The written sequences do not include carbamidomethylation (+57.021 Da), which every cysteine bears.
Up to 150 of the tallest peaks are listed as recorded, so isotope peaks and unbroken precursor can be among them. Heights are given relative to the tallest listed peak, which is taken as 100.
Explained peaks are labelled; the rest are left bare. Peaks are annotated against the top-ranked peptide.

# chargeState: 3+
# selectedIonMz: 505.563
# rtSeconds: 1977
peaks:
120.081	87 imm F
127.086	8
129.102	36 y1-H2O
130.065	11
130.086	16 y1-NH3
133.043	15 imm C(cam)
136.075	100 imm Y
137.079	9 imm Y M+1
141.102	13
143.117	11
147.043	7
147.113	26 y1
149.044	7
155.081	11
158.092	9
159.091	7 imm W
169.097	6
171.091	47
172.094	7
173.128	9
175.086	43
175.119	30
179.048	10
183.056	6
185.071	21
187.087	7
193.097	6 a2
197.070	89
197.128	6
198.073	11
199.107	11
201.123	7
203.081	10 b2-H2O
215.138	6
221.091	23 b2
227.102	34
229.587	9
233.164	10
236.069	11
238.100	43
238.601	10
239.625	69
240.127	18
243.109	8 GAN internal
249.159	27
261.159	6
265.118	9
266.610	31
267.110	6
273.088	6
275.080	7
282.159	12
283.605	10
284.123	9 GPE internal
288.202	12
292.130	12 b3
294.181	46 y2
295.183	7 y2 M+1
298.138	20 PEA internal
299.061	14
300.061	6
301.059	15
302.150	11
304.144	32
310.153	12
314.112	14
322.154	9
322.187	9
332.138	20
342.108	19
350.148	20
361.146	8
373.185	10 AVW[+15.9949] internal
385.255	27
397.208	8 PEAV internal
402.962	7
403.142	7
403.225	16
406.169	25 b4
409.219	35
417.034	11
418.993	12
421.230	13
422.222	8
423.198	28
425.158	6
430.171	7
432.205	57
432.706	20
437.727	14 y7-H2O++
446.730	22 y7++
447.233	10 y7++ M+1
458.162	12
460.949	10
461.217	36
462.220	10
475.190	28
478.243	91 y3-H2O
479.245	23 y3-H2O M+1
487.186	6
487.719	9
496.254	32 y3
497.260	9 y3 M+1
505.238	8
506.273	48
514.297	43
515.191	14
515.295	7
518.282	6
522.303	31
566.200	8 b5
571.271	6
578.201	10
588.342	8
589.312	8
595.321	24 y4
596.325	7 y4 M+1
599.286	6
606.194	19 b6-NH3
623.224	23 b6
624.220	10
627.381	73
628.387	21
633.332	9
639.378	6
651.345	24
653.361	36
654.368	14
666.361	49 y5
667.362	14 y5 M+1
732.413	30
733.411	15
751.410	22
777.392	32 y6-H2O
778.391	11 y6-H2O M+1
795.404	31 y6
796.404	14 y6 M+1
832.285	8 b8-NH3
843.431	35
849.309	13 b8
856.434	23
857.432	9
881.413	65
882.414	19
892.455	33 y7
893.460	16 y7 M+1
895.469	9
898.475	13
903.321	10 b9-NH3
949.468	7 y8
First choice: YGANCGPEAVW[+15.9949]FK
Reliability: strong
Next best: none
Mods: oxidation on W11 | Chemical formula: C69H95N17O20S | Calculated mass: 1513.6660 Da | Bonds covered: 11 of 12 | Neutral mass: 1513.667 Da | Order not shown by the fragments: Y1-G2

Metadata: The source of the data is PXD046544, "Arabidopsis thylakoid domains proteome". The sample was obtained from Arabidopsis thaliana. Conditions of this sample: strain: Col-0; genotype: wild type; material: thylakoid grana fraction. Digest: trypsin. Instrument and fragmentation method: Q Exactive, HCD.